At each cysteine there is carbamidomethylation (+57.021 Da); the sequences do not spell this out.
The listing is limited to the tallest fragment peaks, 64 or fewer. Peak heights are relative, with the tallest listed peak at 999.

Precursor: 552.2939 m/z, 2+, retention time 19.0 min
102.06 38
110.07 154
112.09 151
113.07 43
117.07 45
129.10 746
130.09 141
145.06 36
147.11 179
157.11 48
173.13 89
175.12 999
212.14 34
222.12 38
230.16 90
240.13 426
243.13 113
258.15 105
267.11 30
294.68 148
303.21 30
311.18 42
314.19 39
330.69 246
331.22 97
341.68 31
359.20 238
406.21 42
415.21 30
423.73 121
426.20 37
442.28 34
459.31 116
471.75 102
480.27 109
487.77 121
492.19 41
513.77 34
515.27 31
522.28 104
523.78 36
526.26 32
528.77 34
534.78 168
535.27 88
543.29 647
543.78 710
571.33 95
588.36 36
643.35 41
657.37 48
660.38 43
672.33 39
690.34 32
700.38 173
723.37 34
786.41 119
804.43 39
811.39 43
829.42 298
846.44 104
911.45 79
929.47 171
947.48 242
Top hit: GSLEEEKRR
Probability: 99%
Modified residues: none
Formula: C44H78N16O17
Mass error: +0.1 ppm
Matched intensity: 61%
Cleavages seen: 8 of 8
Organism: Homo sapiens
Measured neutral mass: 1102.573 Da
Peak labels: 175.12 (y1+) | 543.78 (precursor-NH3++) | 543.29 (precursor-H2O++) | 240.13 (b3-H2O+) | 829.42 (y6-NH3+) | 359.20 (y5++) | 700.38 (y5-NH3+) | 929.47 (b8+) | 112.09 (imm R-NH3) | 294.68 (y4++) | 423.73 (y6++) | 459.31 (y3+) | 243.13 (int(LE)) | 480.27 (y7++) | 258.15 (b3+) | 846.44 (y6+) | 471.75 (y7-NH3++) | 331.22 (y2+) | 571.33 (y4-NH3+) | 157.11 (y1-H2O+) | 117.07 (a2+) | 314.19 (y2-NH3+) | 102.06 (imm E) | 145.06 (b2+) | 588.36 (y4+) | 523.78 (y8++) | 515.27 (y8-NH3++) | 415.21 (y6-NH3++)

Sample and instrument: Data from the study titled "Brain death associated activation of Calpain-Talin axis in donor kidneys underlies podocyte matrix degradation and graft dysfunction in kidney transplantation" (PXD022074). The sample under study is from Homo sapiens. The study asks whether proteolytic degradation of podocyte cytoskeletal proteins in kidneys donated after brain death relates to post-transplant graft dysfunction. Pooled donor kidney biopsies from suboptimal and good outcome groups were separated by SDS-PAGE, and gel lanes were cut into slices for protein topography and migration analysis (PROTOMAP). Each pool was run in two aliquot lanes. Sample conditions: run type: fraction series; material: kidney cortex biopsy, pooled; fraction: gel slice 04. The protein sample was treated with trypsin for digestion. Source instrument: Q Exactive HF.